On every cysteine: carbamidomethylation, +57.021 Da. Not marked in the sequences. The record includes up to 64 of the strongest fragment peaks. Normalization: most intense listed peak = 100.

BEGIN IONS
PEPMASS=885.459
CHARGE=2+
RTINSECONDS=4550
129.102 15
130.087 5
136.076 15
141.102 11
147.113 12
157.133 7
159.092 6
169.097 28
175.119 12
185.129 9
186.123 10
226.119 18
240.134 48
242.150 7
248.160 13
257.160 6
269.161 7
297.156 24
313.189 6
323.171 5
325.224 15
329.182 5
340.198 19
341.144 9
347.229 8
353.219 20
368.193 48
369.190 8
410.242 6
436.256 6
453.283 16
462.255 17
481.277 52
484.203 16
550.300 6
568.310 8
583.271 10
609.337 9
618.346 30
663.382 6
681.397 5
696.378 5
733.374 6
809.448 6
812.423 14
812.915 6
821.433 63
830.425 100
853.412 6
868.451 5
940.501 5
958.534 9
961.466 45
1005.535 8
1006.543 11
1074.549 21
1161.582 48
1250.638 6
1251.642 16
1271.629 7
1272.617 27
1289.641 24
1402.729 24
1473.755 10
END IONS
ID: GAPAALQSLMPDGVDVTK (prob. 0.99)
Modified residues: none
Formula: C76H128N20O26S
Backbone bonds with an ion: 15 of 17
Protein: Aminomethyltransferase (Esi_0046_0033, D7G1U3)
Position in protein: 195-212
Protein's organism: Ectocarpus siliculosus
Neutral mass: 1768.903 Da
Stretches of unproven order: G1-A2, G13-V14
Assigned peaks:
  147.113 y1
  248.160 y2
  347.229 y3
  462.255 y4
  618.346 y6
  733.374 y7
  830.425 y8
  961.466 y9
  1074.549 y10
  1161.582 y11
  1289.641 y12
  1402.729 y13
  1473.755 y14
  821.433 y16 2+
  226.119 b3
  297.156 b4
  368.193 b5
  481.277 b6
  609.337 b7
  809.448 b9
  940.501 b10
  129.102 y1-H2O
  130.087 y1-NH3
  812.423 y8-H2O
  1271.629 y12-H2O
  1272.617 y12-NH3
  812.915 y16-NH3 2+
  269.161 a4
  340.198 a5
  453.283 a6
  141.102 int AP-CO
  157.133 int AL-CO
  169.097 int AP
  185.129 int AL
  240.134 int APA
  242.150 int LQ
  313.189 int ALQ
  329.182 int LQS
  353.219 int PAAL
  484.203 int PDGVD
  568.310 int PAALQS
  583.271 int PDGVDV

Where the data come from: The sample was prepared from Ectocarpus siliculosus. Sample details: strain: Ec32; material: histones from isolated nuclei; extract: acid-extracted histones, SDS-PAGE gel band, protease digest. The digestion used trypsin. Instrument: Q Exactive HF-X, HCD.